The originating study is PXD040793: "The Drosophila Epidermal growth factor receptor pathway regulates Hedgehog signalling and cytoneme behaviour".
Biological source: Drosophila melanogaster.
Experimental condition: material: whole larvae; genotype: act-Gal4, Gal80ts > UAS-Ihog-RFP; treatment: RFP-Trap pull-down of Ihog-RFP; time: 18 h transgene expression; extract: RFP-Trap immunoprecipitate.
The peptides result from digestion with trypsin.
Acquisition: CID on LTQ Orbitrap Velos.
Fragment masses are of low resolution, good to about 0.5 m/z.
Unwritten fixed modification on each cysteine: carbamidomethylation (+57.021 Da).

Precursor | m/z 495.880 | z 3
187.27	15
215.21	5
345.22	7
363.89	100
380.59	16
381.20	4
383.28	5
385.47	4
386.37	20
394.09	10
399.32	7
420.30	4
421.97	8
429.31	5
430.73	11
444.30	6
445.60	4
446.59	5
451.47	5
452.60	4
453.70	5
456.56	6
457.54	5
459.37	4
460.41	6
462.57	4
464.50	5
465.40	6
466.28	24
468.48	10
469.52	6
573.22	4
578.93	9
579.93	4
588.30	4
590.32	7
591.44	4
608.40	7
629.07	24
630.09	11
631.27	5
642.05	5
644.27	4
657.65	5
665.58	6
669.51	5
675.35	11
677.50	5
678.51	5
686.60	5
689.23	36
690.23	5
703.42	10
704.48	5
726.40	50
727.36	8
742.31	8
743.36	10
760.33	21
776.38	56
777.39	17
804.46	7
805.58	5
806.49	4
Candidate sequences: {"NDTDQDAPYYQR": 0.99}
Theoretical neutral mass: 1484.6168 Da
Matched intensity: 43%
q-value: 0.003
Neutral mass: 1484.618 Da
Stretches of unproven order: N1-D2, T3-D6, P8-Y9, Y10-R12
Peak identities: y(5)(2+) (363.89), b(7)(2+) (380.59), y(6)(2+) (399.32), y(3) (466.28), y(10)(2+) (629.07), b(6) (689.23), b(6) iso1 (690.23), y(5) (726.40), y(5) iso1 (727.36), b(7)-H2O (742.31), b(7) (760.33)